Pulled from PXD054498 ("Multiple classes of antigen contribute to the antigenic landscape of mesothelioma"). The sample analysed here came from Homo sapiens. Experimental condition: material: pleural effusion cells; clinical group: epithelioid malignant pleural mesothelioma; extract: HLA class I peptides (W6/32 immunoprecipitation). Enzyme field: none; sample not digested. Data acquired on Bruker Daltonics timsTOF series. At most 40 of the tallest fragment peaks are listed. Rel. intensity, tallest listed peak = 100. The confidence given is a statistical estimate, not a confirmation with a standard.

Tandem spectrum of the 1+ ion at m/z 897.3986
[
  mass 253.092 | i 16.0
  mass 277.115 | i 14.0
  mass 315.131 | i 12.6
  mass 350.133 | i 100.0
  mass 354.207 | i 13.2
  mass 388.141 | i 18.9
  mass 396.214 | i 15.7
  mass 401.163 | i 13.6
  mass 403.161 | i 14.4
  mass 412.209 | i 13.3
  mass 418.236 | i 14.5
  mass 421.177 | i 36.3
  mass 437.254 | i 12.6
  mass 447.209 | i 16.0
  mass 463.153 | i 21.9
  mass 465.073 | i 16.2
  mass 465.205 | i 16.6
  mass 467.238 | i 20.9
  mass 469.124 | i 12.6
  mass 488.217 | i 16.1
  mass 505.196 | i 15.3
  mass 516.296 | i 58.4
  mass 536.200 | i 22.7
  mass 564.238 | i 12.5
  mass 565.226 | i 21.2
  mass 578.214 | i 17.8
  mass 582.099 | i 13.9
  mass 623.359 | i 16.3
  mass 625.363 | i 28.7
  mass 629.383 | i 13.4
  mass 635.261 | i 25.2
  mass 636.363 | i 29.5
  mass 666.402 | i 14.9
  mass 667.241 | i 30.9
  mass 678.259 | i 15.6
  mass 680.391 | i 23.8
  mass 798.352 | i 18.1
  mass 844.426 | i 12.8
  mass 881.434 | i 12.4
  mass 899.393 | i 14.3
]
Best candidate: AYDVADML (confidence 90%)
Modifications: none; Molecular formula: C39H60N8O14S; Calculated monoisotopic mass: 896.3950 Da; Precursor mass error: -4.1 ppm; Order not shown by the fragments: A1-D3, V4-D6, M7-L8
Fragment ions:
350.133  b3
635.261  b6